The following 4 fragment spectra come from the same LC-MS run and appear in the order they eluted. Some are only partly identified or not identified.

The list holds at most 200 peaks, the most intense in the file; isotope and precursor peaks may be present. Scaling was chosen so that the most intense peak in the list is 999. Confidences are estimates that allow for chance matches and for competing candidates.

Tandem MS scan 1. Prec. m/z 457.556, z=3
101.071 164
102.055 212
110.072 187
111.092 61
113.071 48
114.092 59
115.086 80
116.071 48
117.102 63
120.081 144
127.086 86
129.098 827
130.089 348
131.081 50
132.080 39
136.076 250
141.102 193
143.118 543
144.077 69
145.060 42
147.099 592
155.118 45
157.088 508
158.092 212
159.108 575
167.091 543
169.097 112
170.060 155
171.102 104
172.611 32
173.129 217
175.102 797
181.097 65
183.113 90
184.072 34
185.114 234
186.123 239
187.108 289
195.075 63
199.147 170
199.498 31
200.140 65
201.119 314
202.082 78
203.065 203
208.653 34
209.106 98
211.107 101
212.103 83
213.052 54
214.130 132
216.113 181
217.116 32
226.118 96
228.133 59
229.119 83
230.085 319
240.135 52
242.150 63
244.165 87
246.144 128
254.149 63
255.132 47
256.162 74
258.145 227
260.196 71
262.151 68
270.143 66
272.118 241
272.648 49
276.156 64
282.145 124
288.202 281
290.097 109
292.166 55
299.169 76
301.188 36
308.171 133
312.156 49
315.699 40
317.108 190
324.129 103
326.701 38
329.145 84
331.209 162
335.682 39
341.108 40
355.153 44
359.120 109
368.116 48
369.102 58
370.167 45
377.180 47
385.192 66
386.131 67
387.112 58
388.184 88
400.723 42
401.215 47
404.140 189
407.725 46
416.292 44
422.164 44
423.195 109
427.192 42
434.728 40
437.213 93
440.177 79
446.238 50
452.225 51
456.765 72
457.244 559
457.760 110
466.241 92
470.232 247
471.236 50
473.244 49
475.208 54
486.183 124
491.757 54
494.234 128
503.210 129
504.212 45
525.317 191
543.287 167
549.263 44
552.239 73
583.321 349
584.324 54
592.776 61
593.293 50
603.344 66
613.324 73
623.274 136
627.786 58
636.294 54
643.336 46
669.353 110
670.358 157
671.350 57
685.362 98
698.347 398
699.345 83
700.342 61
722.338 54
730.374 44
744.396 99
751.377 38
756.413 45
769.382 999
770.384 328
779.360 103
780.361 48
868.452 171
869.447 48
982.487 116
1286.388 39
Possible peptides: {"VSSDNVADLH(cam)EK": 0.75, "something else": 0.25}
Marked peaks: 102.055 [imm. E]; 110.072 [imm. H]; 130.089 [y(1)-NH3]; 169.097 [b(2)-H2O]; 187.108 [b(2)]; 246.144 [a(3)]; 258.145 [y(2)-H2O]; 276.156 [y(2)]; 290.097 [int(SSD)]; 292.166 [y(4)++]; 317.108 [int(SDN)]; 329.145 [int(DNV)]; 385.192 [y(6)++]; 404.140 [int(SSDN)]; 423.195 [int(DLH(cam))]; 434.728 [y(7)++]; 437.213 [int(LH(cam)E)]; 452.225 [y(3)-H2O]; 470.232 [y(3)]; 471.236 [y(3) 13C]; 486.183 [b(5)-NH3]; 491.757 [y(8)++]; 494.234 [int(ADLH(cam))]; 503.210 [b(5)]; 504.212 [b(5) 13C]; 549.263 [y(9)++]; 552.239 [int(DLH(cam)E)]; 583.321 [y(4)]; 584.324 [y(4) 13C]; 592.776 [y(10)++]; 627.786 [y(11)-NH3++]; 636.294 [y(11)++]; 698.347 [y(5)]; 699.345 [y(5) 13C]; 700.342 [y(5) 13C2]; 751.377 [y(6)-H2O]; 769.382 [y(6)]; 770.384 [y(6) 13C]; 868.452 [y(7)]; 982.487 [y(8)]

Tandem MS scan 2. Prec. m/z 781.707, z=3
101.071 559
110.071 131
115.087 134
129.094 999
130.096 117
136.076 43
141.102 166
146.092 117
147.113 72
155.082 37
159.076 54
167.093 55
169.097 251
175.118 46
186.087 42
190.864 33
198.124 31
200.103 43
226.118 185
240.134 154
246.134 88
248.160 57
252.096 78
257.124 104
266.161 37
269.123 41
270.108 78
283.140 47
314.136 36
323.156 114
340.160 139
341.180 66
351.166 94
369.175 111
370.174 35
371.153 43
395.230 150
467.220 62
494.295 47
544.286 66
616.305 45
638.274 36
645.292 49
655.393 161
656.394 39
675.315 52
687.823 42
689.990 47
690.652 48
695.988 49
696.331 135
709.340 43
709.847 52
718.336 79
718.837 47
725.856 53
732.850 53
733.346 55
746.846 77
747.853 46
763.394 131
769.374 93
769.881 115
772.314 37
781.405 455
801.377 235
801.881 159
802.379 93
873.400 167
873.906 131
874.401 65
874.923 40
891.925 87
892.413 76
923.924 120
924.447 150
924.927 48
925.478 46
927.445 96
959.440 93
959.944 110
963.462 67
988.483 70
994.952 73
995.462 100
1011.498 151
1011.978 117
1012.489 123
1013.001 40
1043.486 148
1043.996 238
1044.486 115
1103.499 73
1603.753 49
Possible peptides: {"AGQPAATGSPSADKDGM(ox)EPNVVAR selected as M+1": 0.99}
Elemental formula: C95H156N30O37S; Explained intensity: 37%; Backbone bonds with an ion: 12 of 23; Protein match: Protein C3orf33 (C3orf33, Q6P1S2); Taxon: Homo sapiens
Marked peaks: 101.071 [a(2)]; 175.118 [y(1)]; 240.134 [int(PAA)]; 257.124 [b(3)]; 283.140 [int(GQP)]; 341.180 [int(PAAT)]; 371.153 [int(PSAD)]; 616.305 [y(11)++]; 655.393 [y(6)]; 656.394 [y(6) 13C]; 709.340 [y(13)++]; 709.847 [y(13)++ 13C]; 769.374 [y(15)-CH4SO++]; 769.881 [y(15)-CH4SO++ 13C]; 801.377 [y(15)++]; 801.881 [y(15)++ 13C]; 802.379 [y(15)++ 13C2]; 873.400 [y(17)++]; 873.906 [y(17)++ 13C]; 874.401 [y(17)++ 13C2]; 891.925 [y(18)-CH4SO++]; 923.924 [y(18)++]; 927.445 [y(19)-CH4SO++]; 959.440 [y(19)++]; 959.944 [y(19)++ 13C]; 988.483 [y(9)]; 994.952 [y(20)++]; 995.462 [y(20)++ 13C]; 1043.486 [y(21)++]; 1043.996 [y(21)++ 13C]; 1103.499 [y(10)]

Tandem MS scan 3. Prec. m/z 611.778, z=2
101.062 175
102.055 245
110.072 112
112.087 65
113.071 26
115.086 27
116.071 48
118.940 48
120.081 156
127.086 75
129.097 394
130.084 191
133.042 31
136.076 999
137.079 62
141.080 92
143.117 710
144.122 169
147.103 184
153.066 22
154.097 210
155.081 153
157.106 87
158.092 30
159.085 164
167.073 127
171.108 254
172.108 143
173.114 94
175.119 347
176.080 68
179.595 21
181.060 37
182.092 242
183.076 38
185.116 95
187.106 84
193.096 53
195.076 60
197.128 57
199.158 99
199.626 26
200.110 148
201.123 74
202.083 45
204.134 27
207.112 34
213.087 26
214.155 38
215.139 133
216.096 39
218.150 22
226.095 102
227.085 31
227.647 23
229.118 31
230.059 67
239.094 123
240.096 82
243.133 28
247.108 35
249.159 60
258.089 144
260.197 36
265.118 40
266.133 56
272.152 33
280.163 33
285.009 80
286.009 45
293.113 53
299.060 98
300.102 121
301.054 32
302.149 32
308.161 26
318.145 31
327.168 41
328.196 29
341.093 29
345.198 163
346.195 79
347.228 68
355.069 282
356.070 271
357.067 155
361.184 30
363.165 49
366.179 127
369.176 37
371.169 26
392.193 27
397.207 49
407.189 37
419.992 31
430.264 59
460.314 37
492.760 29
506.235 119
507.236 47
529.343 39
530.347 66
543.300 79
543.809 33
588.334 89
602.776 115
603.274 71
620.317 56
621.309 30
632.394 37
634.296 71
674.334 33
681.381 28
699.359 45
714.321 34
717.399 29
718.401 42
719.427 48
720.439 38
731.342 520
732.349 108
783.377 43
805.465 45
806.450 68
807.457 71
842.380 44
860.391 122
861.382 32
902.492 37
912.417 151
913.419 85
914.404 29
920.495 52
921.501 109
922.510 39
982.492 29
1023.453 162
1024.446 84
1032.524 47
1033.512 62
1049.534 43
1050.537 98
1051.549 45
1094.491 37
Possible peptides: {"QAYEPC(cam)LE(cam)R": 0.75, "something else": 0.25}
Marked peaks: 102.055 [imm. E]; 112.087 [imm. R-NH3]; 133.042 [imm. C(cam)]; 136.076 [imm. Y]; 137.079 [imm. Y 13C]; 158.092 [y(1)-NH3]; 172.108 [a(2)]; 175.119 [y(1)]; 182.092 [b(2)-H2O]; 183.076 [b(2)-NH3]; 361.184 [y(2)]; 363.165 [b(3)]; 366.179 [y(5)++]; 602.776 [parent-H2O++]; 603.274 [parent-H2O++ 13C]; 634.296 [y(4)]; 714.321 [y(5)-NH3]; 731.342 [y(5)]; 732.349 [y(5) 13C]; 842.380 [y(6)-H2O]; 860.391 [y(6)]; 1023.453 [y(7)]; 1094.491 [y(8)]

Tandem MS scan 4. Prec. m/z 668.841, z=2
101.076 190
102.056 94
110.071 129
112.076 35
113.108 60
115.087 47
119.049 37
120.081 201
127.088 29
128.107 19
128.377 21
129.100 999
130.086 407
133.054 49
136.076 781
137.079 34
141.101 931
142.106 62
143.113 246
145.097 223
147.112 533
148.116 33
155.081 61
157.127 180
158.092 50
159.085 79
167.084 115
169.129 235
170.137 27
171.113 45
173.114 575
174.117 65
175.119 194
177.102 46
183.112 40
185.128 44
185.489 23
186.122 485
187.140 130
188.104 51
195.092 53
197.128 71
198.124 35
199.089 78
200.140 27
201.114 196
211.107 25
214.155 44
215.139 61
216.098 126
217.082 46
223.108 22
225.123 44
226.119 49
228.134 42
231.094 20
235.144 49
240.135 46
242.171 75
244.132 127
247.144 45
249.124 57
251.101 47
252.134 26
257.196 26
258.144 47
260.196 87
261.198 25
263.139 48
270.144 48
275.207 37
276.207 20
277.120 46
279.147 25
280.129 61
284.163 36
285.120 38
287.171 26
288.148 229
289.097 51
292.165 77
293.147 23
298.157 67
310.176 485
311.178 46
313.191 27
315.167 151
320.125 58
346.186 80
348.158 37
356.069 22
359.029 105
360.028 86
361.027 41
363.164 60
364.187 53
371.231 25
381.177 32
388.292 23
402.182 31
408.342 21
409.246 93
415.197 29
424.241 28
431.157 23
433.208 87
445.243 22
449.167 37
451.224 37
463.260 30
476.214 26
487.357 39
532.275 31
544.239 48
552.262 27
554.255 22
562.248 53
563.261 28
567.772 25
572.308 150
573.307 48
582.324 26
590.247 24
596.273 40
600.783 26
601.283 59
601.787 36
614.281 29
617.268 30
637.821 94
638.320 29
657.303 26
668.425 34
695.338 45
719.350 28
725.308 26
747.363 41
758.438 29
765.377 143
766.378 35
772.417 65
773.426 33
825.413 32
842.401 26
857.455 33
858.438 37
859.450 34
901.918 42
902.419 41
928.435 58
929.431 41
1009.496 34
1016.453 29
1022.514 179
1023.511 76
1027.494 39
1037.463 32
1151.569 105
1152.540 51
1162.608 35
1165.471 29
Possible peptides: {"K(cam)ESYSIYVYK": 0.50, "(cam)-KESYSIYVYK": 0.35, "something else": 0.15}
Marked peaks under the best match: 102.056 [imm. E]; 130.086 [y(1)-NH3]; 136.076 [imm. Y]; 137.079 [imm. Y 13C]; 147.112 [y(1)]; 148.116 [y(1) 13C]; 287.171 [a(2)]; 292.165 [y(2)-H2O]; 293.147 [y(2)-NH3]; 310.176 [y(2)]; 311.178 [y(2) 13C]; 315.167 [b(2)]; 364.187 [int(YSI)]; 409.246 [y(3)]; 567.772 [y(9)-NH3++]; 572.308 [y(4)]; 573.307 [y(4) 13C]; 747.363 [b(6)-H2O]; 765.377 [b(6)]; 766.378 [b(6) 13C]; 772.417 [y(6)]; 773.426 [y(6) 13C]; 928.435 [b(7)]; 929.431 [b(7) 13C]; 1009.496 [b(8)-H2O]; 1022.514 [y(8)]; 1023.511 [y(8) 13C]; 1027.494 [b(8)]; 1151.569 [y(9)]

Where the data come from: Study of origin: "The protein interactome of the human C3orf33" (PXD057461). This one is from Homo sapiens. The study maps the protein interaction partners of the poorly characterised human protein C3orf33. U2OS cells stably expressing C3orf33 with an N-terminal or C-terminal 3xFlag tag were used for anti-Flag affinity purification followed by mass spectrometry. Proteins were subjected to digestion with trypsin. Acquired on Q Exactive.